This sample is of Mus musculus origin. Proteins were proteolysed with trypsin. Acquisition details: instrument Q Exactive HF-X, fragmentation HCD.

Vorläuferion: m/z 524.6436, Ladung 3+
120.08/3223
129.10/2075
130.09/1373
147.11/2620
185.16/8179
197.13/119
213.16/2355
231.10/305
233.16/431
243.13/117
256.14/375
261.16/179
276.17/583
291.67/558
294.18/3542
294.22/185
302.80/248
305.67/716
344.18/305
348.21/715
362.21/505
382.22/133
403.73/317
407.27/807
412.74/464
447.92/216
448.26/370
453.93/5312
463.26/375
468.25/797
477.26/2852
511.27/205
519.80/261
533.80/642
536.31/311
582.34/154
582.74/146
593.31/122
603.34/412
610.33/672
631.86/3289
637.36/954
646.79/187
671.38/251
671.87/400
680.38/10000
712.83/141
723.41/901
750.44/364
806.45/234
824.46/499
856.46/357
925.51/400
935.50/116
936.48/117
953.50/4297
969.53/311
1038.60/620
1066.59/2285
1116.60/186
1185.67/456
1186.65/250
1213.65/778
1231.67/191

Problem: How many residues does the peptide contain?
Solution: Its length is 14 residues.

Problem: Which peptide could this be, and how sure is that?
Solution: LVPGAREVLTEIFK (99%)

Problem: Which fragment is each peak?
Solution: 120.08 = immonium F, 129.10 = y(1)-H2O, 130.09 = y(1)-NH3, 147.11 = y(1), 185.16 = a(2), 197.13 = internal-VP, 213.16 = b(2), 231.10 = internal-TE, 233.16 = internal-IF-CO, 243.13 = internal-EI, 261.16 = internal-IF, 276.17 = y(2)-H2O, 294.18 = y(2), 344.18 = internal-LTE, 362.21 = b(7)++, 382.22 = internal-PGAR, 407.27 = y(3), 453.93 = y(12)+++, 536.31 = y(4), 603.34 = y(10)++, 610.33 = internal-PGAREV, 631.86 = y(11)++, 637.36 = y(5), 671.38 = y(12)-H2O++, 671.87 = y(12)-NH3++, 680.38 = y(12)++, 723.41 = b(7), 750.44 = y(6)